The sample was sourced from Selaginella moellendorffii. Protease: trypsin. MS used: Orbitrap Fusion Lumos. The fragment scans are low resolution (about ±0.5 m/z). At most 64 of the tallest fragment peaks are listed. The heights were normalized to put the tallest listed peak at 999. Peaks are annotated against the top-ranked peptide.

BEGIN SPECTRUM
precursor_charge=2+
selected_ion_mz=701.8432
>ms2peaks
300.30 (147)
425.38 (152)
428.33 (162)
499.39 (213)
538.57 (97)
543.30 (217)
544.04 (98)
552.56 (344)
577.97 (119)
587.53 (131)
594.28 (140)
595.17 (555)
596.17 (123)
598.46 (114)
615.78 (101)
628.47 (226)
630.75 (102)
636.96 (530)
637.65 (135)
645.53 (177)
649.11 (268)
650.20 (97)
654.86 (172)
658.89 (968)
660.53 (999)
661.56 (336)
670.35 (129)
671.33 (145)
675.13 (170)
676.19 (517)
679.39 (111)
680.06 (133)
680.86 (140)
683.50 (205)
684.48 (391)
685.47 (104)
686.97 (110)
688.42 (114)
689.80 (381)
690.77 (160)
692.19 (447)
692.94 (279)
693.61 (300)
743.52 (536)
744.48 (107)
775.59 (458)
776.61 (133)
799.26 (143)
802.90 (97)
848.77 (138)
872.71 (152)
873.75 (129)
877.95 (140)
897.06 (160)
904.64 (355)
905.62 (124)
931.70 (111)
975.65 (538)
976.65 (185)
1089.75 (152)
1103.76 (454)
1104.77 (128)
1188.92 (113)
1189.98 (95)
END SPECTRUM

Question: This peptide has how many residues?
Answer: Number of residues: 12.

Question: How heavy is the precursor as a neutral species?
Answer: 1401.672 Da, calculated as (m/z − 1.00728) × 2.

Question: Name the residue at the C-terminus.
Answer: Arginine, symbol R.

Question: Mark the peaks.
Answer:
y6	660.53
y7 +D	775.59
y8 +E	904.64
y9 +A	975.65
y10 +Q	1103.76
y10²⁺	552.56
y11²⁺ +W	645.53
b2 +LW	300.30
b3 +Q	428.33
b4 +A	499.39
b5 +E	628.47
b6 +D	743.52
y6+i	661.56
b6+i	744.48
y7+i	776.61
y8+i	905.62
y9+i	976.65
y10+i	1104.77

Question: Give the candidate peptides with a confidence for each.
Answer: LWQAEDPGAM[+15.9949]LR
Estimated probability: 99%

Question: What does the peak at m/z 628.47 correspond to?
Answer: The peak at m/z 628.47 is b5: the first 5 residues (LWQAE), charge 1+.

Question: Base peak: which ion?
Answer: m/z 660.53 is y6: the last 6 residues (PGAMLR), charge 1+.

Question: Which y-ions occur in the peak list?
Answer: y6, y7, y8, y9, y10 and y11.